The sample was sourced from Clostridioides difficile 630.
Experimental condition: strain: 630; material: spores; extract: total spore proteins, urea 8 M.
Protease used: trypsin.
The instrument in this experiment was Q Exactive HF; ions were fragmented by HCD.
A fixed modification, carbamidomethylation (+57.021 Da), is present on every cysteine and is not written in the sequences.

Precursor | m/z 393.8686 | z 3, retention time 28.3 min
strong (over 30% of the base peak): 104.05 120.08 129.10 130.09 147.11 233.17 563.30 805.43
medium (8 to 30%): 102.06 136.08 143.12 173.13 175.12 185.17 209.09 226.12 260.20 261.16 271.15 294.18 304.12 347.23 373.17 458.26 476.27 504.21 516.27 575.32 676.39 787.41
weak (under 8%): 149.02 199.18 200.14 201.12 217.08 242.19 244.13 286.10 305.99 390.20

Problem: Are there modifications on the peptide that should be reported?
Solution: No, none.

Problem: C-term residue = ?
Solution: K = lysine.

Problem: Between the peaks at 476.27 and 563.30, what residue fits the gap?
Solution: Delta = 87.03; match: serine (S) (residue mass 87.03).

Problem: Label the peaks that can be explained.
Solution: 129.10 (y1-18); 147.11 (y1); 130.09 (y1-17); 104.05 (Imm-M); 563.30 (y5); 805.43 (y7); 347.23 (y3); 458.26 (y4-18); 676.39 (y6); 173.13 (internal LS-28); 373.17 (internal DKE); 504.21 (b4); 304.12 (internal SES); 516.27 (y9-17^2); 260.20 (y2); 787.41 (y7-18); 476.27 (y4); 102.06 (Imm-E); 242.19 (y2-18); 217.08 (internal SE); 201.12 (internal LS); 286.10 (internal SES-18); 244.13 (internal DK)

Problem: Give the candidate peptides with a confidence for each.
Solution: MDKELSESLK
Confidence in the match: 0.99

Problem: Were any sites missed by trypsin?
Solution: Missed after K3; count 1.

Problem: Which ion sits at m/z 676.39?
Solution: The signal at m/z 676.39 corresponds to y6, namely the last 6 residues (LSESLK), charge 1+.

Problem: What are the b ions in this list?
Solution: b4.